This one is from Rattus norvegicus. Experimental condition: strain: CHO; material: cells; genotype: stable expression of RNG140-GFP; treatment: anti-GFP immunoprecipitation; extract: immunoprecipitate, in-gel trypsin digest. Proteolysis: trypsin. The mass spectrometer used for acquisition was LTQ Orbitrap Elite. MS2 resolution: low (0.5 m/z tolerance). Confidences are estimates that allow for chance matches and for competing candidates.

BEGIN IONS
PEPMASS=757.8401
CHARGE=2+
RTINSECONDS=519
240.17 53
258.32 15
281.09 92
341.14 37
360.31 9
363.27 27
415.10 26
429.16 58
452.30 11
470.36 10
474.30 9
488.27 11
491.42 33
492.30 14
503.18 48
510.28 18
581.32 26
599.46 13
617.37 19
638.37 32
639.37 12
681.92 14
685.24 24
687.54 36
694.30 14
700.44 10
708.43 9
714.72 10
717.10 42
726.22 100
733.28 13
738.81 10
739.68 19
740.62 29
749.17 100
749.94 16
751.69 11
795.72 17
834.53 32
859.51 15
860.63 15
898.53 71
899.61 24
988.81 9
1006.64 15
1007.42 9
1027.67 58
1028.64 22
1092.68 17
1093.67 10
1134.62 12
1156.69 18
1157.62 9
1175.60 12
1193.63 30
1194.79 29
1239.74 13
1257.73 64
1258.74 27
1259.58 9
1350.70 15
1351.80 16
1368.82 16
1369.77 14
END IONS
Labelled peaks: b2-H2O 240.17, b2 258.32, y3 363.27, b4-H2O 470.36, y4-NH3 474.30, b4 488.27, y4 491.42, y4 M+1 492.30, b5-H2O 599.46, b5 617.37, y5 638.37, y5 M+1 639.37, prec-H2O^2 749.17, b7-H2O 859.51, y7 898.53, y7 M+1 899.61, b8-H2O 1006.64, y8 1027.67, y8 M+1 1028.64, b9-H2O 1134.62, y9 1156.69, y9 M+1 1157.62, b10 1239.74, y10 1257.73, y10 M+1 1258.74, b11-H2O 1350.70, b11 or y11-NH3 1368.82
Interpretation: EKTEEM[Oxidation]LM[Oxidation]QSEK
Estimated probability: 0.99
Lower-ranked matches: nothing close
PTMs: oxidation on M6 and oxidation on M8 | Elemental formula: C60H103N15O26S2 | Precursor mass error: +1.1 ppm | Matched intensity: 45% | Backbone bonds with an ion: 8 of 11 | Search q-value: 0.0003 | Protein match: Caprin family member 2 (Caprin2, A0ABK0M449) | Position in protein: 334-345 | Neutral mass: 1513.666 Da